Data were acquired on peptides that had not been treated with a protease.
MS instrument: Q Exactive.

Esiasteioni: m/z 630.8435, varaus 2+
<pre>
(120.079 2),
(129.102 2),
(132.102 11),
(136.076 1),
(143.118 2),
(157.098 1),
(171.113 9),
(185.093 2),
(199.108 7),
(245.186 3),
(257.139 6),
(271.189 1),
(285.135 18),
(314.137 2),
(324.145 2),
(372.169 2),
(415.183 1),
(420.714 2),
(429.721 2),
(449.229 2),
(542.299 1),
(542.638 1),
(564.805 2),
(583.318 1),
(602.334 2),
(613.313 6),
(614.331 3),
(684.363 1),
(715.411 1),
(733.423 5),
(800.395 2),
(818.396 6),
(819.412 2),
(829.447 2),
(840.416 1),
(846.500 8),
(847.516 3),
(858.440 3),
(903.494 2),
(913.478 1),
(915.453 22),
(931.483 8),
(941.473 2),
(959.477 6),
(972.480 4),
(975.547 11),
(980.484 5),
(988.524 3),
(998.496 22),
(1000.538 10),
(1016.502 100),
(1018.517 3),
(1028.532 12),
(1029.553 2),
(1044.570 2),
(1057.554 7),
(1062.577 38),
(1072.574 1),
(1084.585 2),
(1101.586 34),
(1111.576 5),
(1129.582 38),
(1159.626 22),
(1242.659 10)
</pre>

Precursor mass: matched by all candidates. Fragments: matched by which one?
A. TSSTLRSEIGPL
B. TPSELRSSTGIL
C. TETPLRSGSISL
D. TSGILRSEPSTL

Best fit: B

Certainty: 99%
Fragment annotation: [(132.102, "y1"), (245.186, "y2"), (733.423, "y7"), (846.500, "y8"), (975.547, "y9"), (1062.577, "y10"), (1159.626, "y11"), (199.108, "b2"), (415.183, "b4"), (684.363, "b6"), (858.440, "b8"), (429.721, "b8++"), (959.477, "b9"), (1016.502, "b10"), (1129.582, "b11"), (715.411, "y7-H2O"), (1044.570, "y10-H2O"), (840.416, "b8-H2O"), (420.714, "b8-H2O++"), (941.473, "b9-H2O"), (998.496, "b10-H2O"), (1111.576, "b11-H2O"), (171.113, "a2"), (931.483, "a9"), (1101.586, "a11"), (157.098, "int. PS-CO"), (185.093, "int. PS"), (314.137, "int. PSE"), (583.318, "int. PSELR")]